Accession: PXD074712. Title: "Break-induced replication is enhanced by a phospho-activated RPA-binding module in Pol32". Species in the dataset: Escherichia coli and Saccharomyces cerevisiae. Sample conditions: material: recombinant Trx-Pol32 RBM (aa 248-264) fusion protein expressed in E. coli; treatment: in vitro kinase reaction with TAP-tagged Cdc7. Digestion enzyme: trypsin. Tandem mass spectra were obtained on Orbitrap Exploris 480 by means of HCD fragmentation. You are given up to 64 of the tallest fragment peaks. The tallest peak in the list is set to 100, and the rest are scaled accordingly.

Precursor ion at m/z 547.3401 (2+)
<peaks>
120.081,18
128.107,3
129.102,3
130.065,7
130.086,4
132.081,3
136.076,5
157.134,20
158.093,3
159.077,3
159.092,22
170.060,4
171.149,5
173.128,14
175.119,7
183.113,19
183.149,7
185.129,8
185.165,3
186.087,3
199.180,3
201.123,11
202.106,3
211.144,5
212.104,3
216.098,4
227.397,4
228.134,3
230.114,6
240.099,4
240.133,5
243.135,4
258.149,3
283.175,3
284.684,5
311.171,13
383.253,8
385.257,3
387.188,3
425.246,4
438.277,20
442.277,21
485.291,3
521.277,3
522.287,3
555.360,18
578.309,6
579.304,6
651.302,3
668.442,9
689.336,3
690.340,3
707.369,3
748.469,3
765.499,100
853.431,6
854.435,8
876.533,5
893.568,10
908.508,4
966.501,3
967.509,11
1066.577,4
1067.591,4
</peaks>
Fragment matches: 158.093 y(1)-NH3, 173.128 a(2), 175.119 y(1), 183.113 b(2)-H2O, 183.149 internal PI-CO, 201.123 b(2), 211.144 internal PI, 212.104 internal TQ-H2O, 230.114 internal TQ, 311.171 b(3)-H2O, 383.253 y(7)++, 385.257 y(3), 425.246 y(4)-NH3, 442.277 y(4), 522.287 b(5)-NH3, 555.360 y(5), 668.442 y(6), 748.469 y(7)-NH3, 765.499 y(7), 876.533 y(8)-NH3, 893.568 y(8)
Interpretation: VTQPIIGPLR (99%)
Precursor error: +0.1 ppm; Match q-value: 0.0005; Source protein: Uncharacterized protein YggT (yggT, P64566); Position in protein: 43-52; Neutral mass: 1092.666 Da; Order not fixed by the main ion series: V1-T2, P8-L9